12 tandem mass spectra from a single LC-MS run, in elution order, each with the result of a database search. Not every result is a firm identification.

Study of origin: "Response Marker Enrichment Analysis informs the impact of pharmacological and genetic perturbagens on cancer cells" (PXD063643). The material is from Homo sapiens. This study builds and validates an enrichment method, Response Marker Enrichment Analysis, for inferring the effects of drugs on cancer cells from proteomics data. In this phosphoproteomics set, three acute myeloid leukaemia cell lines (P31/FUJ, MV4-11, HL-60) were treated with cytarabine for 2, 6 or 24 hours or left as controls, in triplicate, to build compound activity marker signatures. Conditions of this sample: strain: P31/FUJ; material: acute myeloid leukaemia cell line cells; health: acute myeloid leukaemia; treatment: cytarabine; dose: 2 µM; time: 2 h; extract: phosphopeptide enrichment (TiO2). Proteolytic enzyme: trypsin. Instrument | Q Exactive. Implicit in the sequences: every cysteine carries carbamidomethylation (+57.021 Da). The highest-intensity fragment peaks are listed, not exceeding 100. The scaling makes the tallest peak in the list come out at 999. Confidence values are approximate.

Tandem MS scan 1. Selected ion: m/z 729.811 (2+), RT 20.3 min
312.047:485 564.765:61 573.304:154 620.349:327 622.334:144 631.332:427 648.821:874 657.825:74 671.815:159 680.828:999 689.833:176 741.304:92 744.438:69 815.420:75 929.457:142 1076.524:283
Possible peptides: {"S[Phospho]QSFNNQAFHAK": 0.65, "SQS[Phospho]FNNQAFHAK": 0.25}
Protein: Serine/threonine-protein phosphatase 4 regulatory subunit 4 (PPP4R4, Q6NUP7)
Observed mass: 1457.607 Da
Peak identities for the leading candidate:
573.304,y5+
680.828,prec-H3PO4++
815.420,y7+
929.457,y8+
1076.524,y9+

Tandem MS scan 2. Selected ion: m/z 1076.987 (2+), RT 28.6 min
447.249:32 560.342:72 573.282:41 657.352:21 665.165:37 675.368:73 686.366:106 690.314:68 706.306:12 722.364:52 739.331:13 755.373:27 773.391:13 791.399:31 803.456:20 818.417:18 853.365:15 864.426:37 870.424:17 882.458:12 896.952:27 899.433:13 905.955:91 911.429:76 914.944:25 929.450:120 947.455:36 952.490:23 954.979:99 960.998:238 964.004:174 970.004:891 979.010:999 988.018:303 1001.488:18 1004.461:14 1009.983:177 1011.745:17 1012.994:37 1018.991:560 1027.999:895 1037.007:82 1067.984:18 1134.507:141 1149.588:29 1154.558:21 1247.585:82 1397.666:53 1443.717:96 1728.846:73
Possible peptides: {"RYPSSISS[Phospho]S[Phospho]PQKDLTQAK": 0.55, "RYPSS[Phospho]ISS[Phospho]SPQKDLTQAK": 0.10, "RYPSS[Phospho]ISSS[Phospho]PQKDLTQAK": 0.05, "RYPS[Phospho]SISS[Phospho]SPQKDLTQAK": 0.05, "something unlisted": 0.25}
Observed mass: 2151.959 Da
Peak identities for the leading candidate:
447.249,y4+
560.342,y5+
573.282,b5-H2O+
657.352,y6-H2O+
675.368,y6+
686.366,b6-H2O+
773.391,b7-H2O+
791.399,b7+
803.456,y7+
1027.999,prec-H3PO4++
1067.984,prec-H2O++

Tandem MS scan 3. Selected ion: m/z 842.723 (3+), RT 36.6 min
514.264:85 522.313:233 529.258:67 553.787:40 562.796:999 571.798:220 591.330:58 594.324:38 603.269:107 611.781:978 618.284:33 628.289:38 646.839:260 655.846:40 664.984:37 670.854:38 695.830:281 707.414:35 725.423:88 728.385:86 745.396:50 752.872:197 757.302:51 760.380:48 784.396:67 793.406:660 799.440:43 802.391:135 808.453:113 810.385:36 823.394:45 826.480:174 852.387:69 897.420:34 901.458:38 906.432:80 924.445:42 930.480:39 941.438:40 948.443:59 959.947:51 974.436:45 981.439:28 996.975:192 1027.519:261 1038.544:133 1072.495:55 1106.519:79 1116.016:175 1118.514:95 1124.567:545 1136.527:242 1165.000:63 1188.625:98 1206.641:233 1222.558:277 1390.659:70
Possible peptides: {"AKS[Phospho]ELTLTPDPAPPMAHS[Phospho]PLHR": 0.70, "AKSELT[Phospho]LTPDPAPPMAHS[Phospho]PLHR": 0.20}
Protein: Sphingosine kinase 2 (SPHK2, Q9NRA0)
Observed mass: 2525.147 Da
Peak identities for the leading candidate:
514.264,y9-H3PO4++
522.313,y4+
562.796,y10-H3PO4++
591.330,y5-H3PO4+
603.269,y10-NH3++
611.781,y10++
646.839,y12-H3PO4++
695.830,y12++
725.423,b7-H3PO4+
728.385,y6-H3PO4+
752.872,y14-H3PO4++
799.440,y7-H3PO4+
823.394,b7+
826.480,b8-H3PO4+
852.387,y15++
897.420,y7+
906.432,b8-H2O+
924.445,b8+
930.480,y8-H3PO4+
1027.519,y9-H3PO4+
1038.544,b10-H3PO4+
1118.514,b10-H2O+
1124.567,y10-H3PO4+
1136.527,b10+
1206.641,b12-H3PO4+
1222.558,y10+
1390.659,y12+

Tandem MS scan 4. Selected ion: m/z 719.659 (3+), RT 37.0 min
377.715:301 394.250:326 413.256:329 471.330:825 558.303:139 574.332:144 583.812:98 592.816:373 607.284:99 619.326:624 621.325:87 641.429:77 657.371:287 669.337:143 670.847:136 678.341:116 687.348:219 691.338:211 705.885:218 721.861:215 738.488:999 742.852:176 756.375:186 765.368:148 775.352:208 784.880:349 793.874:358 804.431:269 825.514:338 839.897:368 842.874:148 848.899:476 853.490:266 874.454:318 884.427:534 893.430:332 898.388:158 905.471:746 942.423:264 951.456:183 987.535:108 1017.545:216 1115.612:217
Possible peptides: {"SWAQGS[Phospho]SEQELHYASLQR": 0.85, "something unlisted": 0.15}
Mods: phosphorylation on S6
Theoretical neutral mass: 2155.9324 Da
Intensity explained: 20%
Bond coverage: 6 of 17
Observed mass: 2155.955 Da
Peak identities:
574.332,y5+
678.341,y11-H2O++
687.348,y11++
721.861,y12-H2O++
765.368,y13-H3PO4++
793.874,y14-H3PO4++
842.874,y14++
874.454,y7+
893.430,y16-H3PO4++
898.388,y15-NH3++
942.423,y16++
987.535,y8+

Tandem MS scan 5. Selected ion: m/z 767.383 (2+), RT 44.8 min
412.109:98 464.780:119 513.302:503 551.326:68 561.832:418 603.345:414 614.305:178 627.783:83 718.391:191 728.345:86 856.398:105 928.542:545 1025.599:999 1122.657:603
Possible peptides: {"TET[Phospho]PPPLASLNVSK": 0.70, "T[Phospho]ETPPPLASLNVSK": 0.20}
Protein: Protein LSM12 (LSM12, Q3MHD2)
Observed mass: 1532.751 Da
Peak identities for the leading candidate:
412.109,b3+
464.780,y9++
513.302,y10++
561.832,y11++
603.345,y12-H3PO4++
718.391,prec-H3PO4++
928.542,y9+
1025.599,y10+
1122.657,y11+

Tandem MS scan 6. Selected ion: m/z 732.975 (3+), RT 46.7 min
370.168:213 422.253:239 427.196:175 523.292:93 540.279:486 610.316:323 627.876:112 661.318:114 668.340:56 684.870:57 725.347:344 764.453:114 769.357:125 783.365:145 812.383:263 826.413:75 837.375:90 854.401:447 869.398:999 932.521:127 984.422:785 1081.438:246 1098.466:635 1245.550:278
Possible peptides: {"S[Phospho]NSVGIQDAFNDGSDSTFQK": 0.70, "SNS[Phospho]VGIQDAFNDGSDSTFQK": 0.30}
Protein: AT-rich interactive domain-containing protein 1A (ARID1A, O14497)
Observed mass: 2195.903 Da
Peak identities for the leading candidate:
370.168,b4-H3PO4+
427.196,b5-H3PO4+
523.292,y4+
540.279,b6-H3PO4+
610.316,y5+
668.340,b7-H3PO4+
725.347,y6+
783.365,b8-H3PO4+
812.383,y7+
854.401,b9-H3PO4+
869.398,y8+
984.422,y9+
1081.438,b10-H2O+
1098.466,y10+
1245.550,y11+

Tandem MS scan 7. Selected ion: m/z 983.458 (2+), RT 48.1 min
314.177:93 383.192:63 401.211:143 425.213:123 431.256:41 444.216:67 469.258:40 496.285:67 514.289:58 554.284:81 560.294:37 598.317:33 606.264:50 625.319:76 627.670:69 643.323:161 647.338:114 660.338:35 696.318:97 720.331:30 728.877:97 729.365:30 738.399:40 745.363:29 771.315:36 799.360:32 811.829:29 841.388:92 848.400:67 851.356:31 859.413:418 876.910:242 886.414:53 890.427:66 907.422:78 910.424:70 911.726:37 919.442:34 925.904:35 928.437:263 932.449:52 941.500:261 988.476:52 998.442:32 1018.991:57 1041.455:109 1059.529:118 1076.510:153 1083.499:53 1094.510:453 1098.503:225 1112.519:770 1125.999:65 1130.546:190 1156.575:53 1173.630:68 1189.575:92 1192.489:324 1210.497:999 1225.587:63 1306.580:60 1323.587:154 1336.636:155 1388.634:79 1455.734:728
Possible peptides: {"ASLELELPSS[Phospho]PDSTGGTPK": 0.85, "something unlisted": 0.15}
Mods: phosphorylation on S10
Theoretical neutral mass: 1964.8980 Da
Intensity explained: 44%
Bond coverage: 7 of 18
Protein: Teashirt homolog 3 (TSHZ3, Q63HK5)
Observed mass: 1964.901 Da
Peak identities:
383.192,b4-H2O+
401.211,b4+
496.285,b5-H2O+
514.289,b5+
560.294,y6+
625.319,b6-H2O+
643.323,b6+
647.338,y7+
738.399,b7-H2O+
859.413,y9+
928.437,y10-H3PO4+
1112.519,y12-H3PO4+
1192.489,y12-H2O+
1210.497,y12+
1225.587,y13-H3PO4+
1306.580,y13-NH3+
1323.587,y13+

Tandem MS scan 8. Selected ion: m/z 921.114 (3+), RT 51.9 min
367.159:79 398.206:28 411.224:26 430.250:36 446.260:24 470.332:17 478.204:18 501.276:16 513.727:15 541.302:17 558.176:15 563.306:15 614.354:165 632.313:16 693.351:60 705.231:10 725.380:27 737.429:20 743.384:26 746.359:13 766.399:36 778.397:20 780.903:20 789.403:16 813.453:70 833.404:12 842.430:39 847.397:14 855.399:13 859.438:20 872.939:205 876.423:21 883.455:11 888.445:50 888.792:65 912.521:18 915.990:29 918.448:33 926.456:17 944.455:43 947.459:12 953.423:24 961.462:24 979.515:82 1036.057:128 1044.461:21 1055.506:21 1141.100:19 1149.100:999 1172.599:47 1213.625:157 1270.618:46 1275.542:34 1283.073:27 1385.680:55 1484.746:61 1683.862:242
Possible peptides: {"AS[Phospho]PEPELQLRPYQMEVAQPALEGK": 0.90}
Mods: phosphorylation on S2
Theoretical neutral mass: 2760.3194 Da
Intensity explained: 59%
Bond coverage: 10 of 23
Protein: Interferon-induced helicase C domain-containing protein 1 (IFIH1, Q9BYX4)
Observed mass: 2760.320 Da
Peak identities:
367.159,b4-H3PO4+
411.224,internal PALE
446.260,y4+
614.354,y6+
725.380,y7-NH3+
737.429,internal PELQLR
780.903,y14++
813.453,y8+
876.423,b15-H3PO4++
888.445,prec-H3PO4+++
912.521,y9+
961.462,b17-H3PO4++
979.515,y17++
1036.057,y18++
1149.100,y20++
1172.599,y11+
1213.625,y21++
1270.618,b22-H2O++

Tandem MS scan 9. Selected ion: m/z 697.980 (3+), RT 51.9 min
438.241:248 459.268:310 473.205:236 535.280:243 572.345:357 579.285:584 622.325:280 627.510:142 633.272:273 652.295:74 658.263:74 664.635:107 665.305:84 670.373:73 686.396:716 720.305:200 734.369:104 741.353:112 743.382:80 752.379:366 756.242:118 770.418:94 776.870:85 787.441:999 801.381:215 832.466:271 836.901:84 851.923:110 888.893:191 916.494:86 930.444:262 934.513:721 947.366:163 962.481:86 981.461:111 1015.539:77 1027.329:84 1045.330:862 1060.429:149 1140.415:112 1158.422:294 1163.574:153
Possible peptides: {"KDS[Phospho]DTESSDLFTNLNLGR": 0.55, "KDSDT[Phospho]ESSDLFTNLNLGR": 0.20, "KDSDTES[Phospho]SDLFTNLNLGR": 0.10}
Protein: Zinc finger protein 330 (ZNF330, Q9Y3S2)
Observed mass: 2090.918 Da
Peak identities for the leading candidate:
459.268,y4+
572.345,y5+
658.263,b6-H3PO4+
686.396,y6+
756.242,b6+
770.418,y7-NH3+
787.441,y7+
916.494,y8-H2O+
934.513,y8+
947.366,b9-H3PO4+
1027.329,b9-H2O+
1045.330,b9+
1060.429,b10-H3PO4+
1140.415,b10-H2O+
1158.422,b10+

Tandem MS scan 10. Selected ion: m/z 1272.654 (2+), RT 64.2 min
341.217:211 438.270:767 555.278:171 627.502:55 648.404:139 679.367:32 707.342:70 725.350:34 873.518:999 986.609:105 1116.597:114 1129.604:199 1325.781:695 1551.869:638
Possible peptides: {"GIPLATGDTS[Phospho]PEPELLPGAPLPPPK": 0.70, "GIPLAT[Phospho]GDTSPEPELLPGAPLPPPK": 0.10, "GIPLATGDT[Phospho]SPEPELLPGAPLPPPK": 0.10}
Protein: Eukaryotic translation initiation factor 3 subunit G (EIF3G, O75821)
Observed mass: 2543.293 Da
Peak identities for the leading candidate:
341.217,y3+
438.270,y4+
555.278,internal PLATGD
648.404,y6+
679.367,internal PEPELL
873.518,y9+
986.609,y10+
1325.781,y13+
1551.869,y15+

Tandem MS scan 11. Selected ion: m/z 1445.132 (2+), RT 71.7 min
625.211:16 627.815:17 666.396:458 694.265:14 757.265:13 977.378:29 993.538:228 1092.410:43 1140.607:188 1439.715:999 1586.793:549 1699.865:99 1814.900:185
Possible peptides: {"TSFDQDS[Phospho]DVDIFPSDFPTEPPSLPR": 0.80, "TS[Phospho]FDQDSDVDIFPSDFPTEPPSLPR": 0.05, "something unlisted": 0.15}
Protein: DNA topoisomerase 2-beta (TOP2B, Q02880)
Observed mass: 2888.249 Da
Peak identities for the leading candidate:
666.396,y6+
694.265,b6+
977.378,b9-H3PO4+
993.538,y9+
1092.410,b10-H3PO4+
1140.607,y10+
1439.715,y13+
1586.793,y14+
1699.865,y15+
1814.900,y16+

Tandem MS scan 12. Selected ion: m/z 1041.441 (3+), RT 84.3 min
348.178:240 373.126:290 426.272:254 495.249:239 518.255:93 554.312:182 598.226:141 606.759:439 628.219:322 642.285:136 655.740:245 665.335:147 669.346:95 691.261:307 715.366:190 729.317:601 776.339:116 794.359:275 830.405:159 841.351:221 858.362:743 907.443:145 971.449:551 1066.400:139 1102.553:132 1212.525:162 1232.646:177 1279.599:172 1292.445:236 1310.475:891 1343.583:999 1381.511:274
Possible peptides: {"AALGLQDS[Phospho]DDEDAAVDIDEQIESM[Oxidation]FNSK": 0.90}
Mods: phosphorylation on S8 and oxidation on M24
Theoretical neutral mass: 3121.2959 Da
Intensity explained: 64%
Bond coverage: 11 of 27
Protein: Probable ATP-dependent RNA helicase DDX46 (DDX46, Q7L014)
Observed mass: 3121.301 Da
Peak identities:
426.272,b5+
495.249,y4+
642.285,y5+
669.346,b7+
729.317,y6+
794.359,y7-CH4SO+
841.351,y7-NH3+
858.362,y7+
907.443,y8-CH4SO+
971.449,y8+
1066.400,b10+
1212.525,b12-H3PO4+
1292.445,b12-H2O+
1310.475,b12+
1343.583,y11+
1381.511,b13+